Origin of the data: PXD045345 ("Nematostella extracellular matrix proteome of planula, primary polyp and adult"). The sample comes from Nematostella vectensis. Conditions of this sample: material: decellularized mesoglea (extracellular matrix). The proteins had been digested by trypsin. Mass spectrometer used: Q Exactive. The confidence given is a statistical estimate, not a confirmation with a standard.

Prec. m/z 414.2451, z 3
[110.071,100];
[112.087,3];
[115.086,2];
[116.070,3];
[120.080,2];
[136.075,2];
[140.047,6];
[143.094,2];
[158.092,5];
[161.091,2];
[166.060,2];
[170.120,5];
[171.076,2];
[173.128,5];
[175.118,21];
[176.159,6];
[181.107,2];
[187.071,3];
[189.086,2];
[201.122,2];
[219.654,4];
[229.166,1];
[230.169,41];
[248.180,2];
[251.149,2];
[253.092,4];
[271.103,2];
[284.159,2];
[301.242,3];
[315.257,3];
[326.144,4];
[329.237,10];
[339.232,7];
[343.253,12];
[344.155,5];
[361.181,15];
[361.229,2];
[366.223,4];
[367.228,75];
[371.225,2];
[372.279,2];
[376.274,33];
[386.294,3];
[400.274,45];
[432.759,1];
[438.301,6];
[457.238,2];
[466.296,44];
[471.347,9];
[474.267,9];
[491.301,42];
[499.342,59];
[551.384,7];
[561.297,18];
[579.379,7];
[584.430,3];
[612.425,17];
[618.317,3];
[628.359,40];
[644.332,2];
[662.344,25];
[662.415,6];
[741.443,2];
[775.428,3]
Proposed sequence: [TMT6plex]-HVLTSLGER [99%]
Modifications: a TMT 6/10/11-plex tag on the N-terminus | Calculated mass: 1239.7138 Da | Mass error: -0.3 ppm | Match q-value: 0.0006
Peak annotations: y_1 (175.118) | y_3 (361.181) | y_4 (474.267) | y_5 (561.297) | y_6 (662.344) | y_7 (775.428) | b_1 (367.228) | b_2 (466.296) | b_3 (579.379) | y_1-NH3 (158.092) | y_3-NH3 (344.155) | y_4-NH3 (457.238) | y_6-H2O (644.332) | b_4-H2O (662.415) | a_1 (339.232) | a_2 (438.301) | a_3 (551.384) | int. TS-CO (161.091) | int. TS-H2O (171.076) | int. SL-CO (173.128) | int. GE (187.071) | int. TS (189.086) | int. SL (201.122) | immonium H (110.071) | immonium R-NH3 (112.087) | intact tag (230.169)